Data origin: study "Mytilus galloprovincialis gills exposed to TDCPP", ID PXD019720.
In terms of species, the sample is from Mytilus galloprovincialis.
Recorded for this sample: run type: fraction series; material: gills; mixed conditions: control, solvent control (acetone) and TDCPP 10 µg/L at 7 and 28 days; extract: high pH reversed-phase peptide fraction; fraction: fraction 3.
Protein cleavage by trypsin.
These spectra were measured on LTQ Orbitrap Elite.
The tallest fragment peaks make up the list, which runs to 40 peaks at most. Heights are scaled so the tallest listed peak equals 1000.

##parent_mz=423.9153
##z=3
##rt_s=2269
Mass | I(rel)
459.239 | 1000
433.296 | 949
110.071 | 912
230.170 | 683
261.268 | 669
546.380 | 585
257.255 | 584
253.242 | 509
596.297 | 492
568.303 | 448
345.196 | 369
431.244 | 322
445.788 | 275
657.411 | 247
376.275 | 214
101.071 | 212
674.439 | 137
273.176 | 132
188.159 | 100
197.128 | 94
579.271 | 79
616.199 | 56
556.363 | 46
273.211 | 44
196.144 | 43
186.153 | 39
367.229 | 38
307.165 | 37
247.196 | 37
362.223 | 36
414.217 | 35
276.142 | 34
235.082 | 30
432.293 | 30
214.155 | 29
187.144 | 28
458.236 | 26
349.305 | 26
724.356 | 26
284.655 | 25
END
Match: [TMT6plex]-DNHQLGK[TMT6plex]
Reliability: 0.99
Elemental formula: C49[13C]8H94N14[15N]2O16 | Theoretical neutral mass: 1268.7243 Da | Share of listed intensity explained: 69% | Order taken from the database: none
Assignments:
101.071 immonium Q
110.071 immonium H
230.170 tag ion
345.196 b1
376.275 y1
431.244 a2
433.296 y2
459.239 b2
546.380 y3
568.303 a3
579.271 b3-17
596.297 b3
657.411 y4-17
674.439 y4
724.356 b4